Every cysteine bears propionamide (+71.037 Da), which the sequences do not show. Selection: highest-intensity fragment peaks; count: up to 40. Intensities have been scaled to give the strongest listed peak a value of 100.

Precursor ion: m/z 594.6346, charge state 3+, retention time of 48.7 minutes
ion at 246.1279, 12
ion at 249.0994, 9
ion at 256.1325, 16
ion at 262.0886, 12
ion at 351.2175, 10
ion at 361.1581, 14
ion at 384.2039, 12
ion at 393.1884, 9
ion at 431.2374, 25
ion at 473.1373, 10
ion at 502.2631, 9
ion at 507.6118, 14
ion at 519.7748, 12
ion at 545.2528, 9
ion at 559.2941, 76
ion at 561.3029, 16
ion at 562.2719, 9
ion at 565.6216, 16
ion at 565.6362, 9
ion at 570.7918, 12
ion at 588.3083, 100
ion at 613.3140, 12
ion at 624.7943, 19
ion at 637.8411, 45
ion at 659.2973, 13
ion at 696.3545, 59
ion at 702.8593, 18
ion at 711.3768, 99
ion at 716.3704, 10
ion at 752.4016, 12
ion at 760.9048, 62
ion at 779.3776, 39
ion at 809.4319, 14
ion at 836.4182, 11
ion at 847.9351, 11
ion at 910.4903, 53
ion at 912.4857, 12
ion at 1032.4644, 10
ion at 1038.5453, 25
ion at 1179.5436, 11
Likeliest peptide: SCVFVHQTLHQANAR, 99%
Theoretical neutral mass: 1780.8791 Da
Explained intensity: 72%
Backbone bonds with an ion: 11 of 14
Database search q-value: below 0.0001
Order taken from the database: A12-R15
Fragment ions:
y10^2 588.3083
y12^2 711.3768
y5 559.2941
y13^2 760.9048
y6 696.3545
y8 910.4903
y11^2 637.8411
y9 1038.5453
y4 431.2374
b12-H2O^2 702.8593
y14^3 565.6216
y13^3 507.6118
b3 361.1581
y7 809.4319
y9^2 519.7748
b2 262.0886
FVH internal 384.2039
y13-NH3^2 752.4016
y14^2 847.9351

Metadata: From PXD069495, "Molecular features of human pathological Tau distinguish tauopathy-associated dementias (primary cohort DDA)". The sample material stems from Homo sapiens. Recorded for this sample: material: cerebral cortex; clinical group: chronic traumatic encephalopathy; extract: sarkosyl-insoluble fraction. Digestion was done with trypsin. Data were collected on timsTOF Pro.